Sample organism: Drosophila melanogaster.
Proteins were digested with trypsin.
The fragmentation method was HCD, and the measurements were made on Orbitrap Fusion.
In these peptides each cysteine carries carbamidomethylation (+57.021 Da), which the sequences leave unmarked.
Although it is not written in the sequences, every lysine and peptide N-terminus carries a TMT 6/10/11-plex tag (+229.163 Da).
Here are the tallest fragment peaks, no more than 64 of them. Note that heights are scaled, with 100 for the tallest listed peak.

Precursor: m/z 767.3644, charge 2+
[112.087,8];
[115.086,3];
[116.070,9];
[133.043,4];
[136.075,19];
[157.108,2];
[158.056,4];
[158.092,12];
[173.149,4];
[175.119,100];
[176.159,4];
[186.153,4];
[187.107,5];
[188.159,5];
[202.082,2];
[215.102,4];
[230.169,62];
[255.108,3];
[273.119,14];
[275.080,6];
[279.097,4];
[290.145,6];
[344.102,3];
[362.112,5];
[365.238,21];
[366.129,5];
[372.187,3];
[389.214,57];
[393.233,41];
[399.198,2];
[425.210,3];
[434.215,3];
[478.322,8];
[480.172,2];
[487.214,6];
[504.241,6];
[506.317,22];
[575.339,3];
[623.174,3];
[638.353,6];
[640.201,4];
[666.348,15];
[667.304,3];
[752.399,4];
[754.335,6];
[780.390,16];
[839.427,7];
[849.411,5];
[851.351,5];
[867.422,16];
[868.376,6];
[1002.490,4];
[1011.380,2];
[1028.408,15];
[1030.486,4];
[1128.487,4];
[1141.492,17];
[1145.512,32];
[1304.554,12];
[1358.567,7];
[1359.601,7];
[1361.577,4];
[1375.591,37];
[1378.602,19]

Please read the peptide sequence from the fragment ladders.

For precursor m/z 767.3644 and charge 2+: neutral mass 1532.714 Da.

y series, C-terminal residue first, counted from water plus a proton (19.018):
y1 175.119: +156.101 = R
y2 290.145: +115.026 = D
y3 389.214: +99.069 = V
y4 504.241: +115.027 = D
y5 667.304: +163.063 = Y
y6 754.335: +87.031 = S
y7 868.376: +114.041 = N
y8 1028.408: +160.032 = C(+57.02)
y9 1141.492: +113.084 = L/I
Gap between the last y ion and the whole peptide (MH+): 392.23 = Y with the terminal +229.16

b-ion series, N-terminus onward, starting at 1.007 (a proton):
b1 393.233: +392.226 = Y with the terminal +229.16
b2 506.317: +113.084 = L/I
b3 666.348: +160.031 = C(+57.02)
b4 780.390: +114.042 = N
b5 867.422: +87.032 = S
b6 1030.486: +163.064 = Y
b7 1145.512: +115.026 = D
b9 1359.601: +214.089 = perhaps D + V (order unknown)
Whole peptide (MH+, less water) minus the last b ion: 156.11 = R

YICNSYDVDR is the matched peptide, and its calculated mass is 1532.713 Da. Telling L from I takes more than these masses.

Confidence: 0.99
Fragment ions:
112.087 → immonium R-NH3
133.043 → immonium C(cam)
136.075 → immonium Y
157.108 → y(1)-H2O
158.092 → y(1)-NH3
175.119 → y(1)
187.107 → internal-DV-CO
202.082 → internal-NS
215.102 → internal-DV
230.169 → tag ion
273.119 → y(2)-NH3
275.080 → internal-CN
279.097 → internal-YD
290.145 → y(2)
344.102 → internal-CNS-H2O
362.112 → internal-CNS
365.238 → a(1)
366.129 → internal-SYD
372.187 → y(3)-NH3
389.214 → y(3)
393.233 → b(1)
478.322 → a(2)
480.172 → internal-NSYD
487.214 → y(4)-NH3
504.241 → y(4)
506.317 → b(2)
638.353 → a(3)
666.348 → b(3)
667.304 → y(5)
752.399 → a(4)
754.335 → y(6)
780.390 → b(4)
839.427 → a(5)
849.411 → b(5)-H2O
851.351 → y(7)-NH3
867.422 → b(5)
868.376 → y(7)
1002.490 → a(6)
1011.380 → y(8)-NH3
1028.408 → y(8)
1030.486 → b(6)
1128.487 → b(7)-NH3
1141.492 → y(9)
1145.512 → b(7)
1359.601 → b(9)